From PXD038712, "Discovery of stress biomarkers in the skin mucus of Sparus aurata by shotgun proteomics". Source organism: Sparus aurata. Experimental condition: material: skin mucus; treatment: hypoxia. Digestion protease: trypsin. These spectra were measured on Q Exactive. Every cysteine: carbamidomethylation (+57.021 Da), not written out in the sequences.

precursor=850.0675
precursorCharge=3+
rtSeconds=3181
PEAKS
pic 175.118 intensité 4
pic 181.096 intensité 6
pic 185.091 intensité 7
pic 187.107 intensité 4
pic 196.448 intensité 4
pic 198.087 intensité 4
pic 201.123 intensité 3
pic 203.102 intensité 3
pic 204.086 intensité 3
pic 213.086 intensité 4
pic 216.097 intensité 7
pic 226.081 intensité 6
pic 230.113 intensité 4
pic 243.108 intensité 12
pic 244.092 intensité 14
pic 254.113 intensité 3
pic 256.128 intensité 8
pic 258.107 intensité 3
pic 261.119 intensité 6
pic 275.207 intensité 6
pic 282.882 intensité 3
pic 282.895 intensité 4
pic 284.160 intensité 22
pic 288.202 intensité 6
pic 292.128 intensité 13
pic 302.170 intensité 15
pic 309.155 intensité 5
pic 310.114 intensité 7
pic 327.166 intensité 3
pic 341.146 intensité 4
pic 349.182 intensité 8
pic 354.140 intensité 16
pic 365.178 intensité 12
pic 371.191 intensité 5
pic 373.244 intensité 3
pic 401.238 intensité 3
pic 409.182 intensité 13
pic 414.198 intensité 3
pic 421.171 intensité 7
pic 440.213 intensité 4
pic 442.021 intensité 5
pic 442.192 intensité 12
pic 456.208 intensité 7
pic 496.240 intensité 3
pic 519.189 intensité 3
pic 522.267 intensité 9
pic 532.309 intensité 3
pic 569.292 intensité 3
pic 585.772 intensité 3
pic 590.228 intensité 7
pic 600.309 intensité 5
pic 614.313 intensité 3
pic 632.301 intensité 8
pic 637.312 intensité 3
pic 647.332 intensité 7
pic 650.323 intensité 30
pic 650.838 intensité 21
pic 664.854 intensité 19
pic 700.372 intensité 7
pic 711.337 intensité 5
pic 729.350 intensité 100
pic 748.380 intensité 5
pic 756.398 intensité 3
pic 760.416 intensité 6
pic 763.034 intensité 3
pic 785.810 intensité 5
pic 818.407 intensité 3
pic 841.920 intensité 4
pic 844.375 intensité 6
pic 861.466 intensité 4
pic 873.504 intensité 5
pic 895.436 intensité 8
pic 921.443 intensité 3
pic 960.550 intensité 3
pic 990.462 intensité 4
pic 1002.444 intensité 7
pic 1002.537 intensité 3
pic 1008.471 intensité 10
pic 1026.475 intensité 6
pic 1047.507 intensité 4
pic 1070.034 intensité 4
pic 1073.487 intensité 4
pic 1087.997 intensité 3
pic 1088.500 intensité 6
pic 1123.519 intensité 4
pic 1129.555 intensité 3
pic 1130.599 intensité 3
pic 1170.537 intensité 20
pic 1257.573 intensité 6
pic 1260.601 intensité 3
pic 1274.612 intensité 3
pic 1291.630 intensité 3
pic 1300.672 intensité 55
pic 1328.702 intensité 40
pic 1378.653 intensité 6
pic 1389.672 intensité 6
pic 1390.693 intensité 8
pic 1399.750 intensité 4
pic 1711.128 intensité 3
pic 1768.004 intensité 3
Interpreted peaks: 729.350 y7 | 650.323 b6 | 284.160 internal PSV | 1170.537 y12 | 409.182 b4 | 442.192 internal PASAD | 365.178 y7^2+ | 1008.471 b10 | 522.267 b5 | 349.182 y3 | 632.301 y6 | 256.128 internal SPA | 310.114 b3 | 456.208 internal PSSSP | 1002.444 y10 | 1378.653 b14 | 844.375 y8 | 1257.573 y13 | 1088.500 b11-17 | 371.191 internal SPSV | 711.337 y7-18 | 230.113 internal ASA | 175.118 y1 | 990.462 b10-18 | 1073.487 y11 | 1274.612 b13-17 | 637.312 b13-18^2+ | 921.443 b9 | 585.772 y12^2+ | 327.166 internal PASA | 1291.630 b13
Sequences that fit:
1) DGHVLQPSSSPSVSPASADPPADSSR, confident
PTMs: none
Molecular formula: C105H166N32O42
Calculated mass: 2547.1837 Da
Precursor error: -1.2 ppm
Protein: Ataxin 2-like (atxn2l, A0A671VTM2)
Position in protein: 504-529
Residues whose order the peaks leave open: D1-H3, P7-S9, P11-V13, S17-A18, P21-D23
Looks chimeric with: TTVVPDQVLGTDAEKK/2 at m/z 850.96, with 203.102 b2 | 275.207 y2 | 302.170 b3 | 401.238 b4 | 748.380 y7 | 861.466 y8 | 1300.672 y12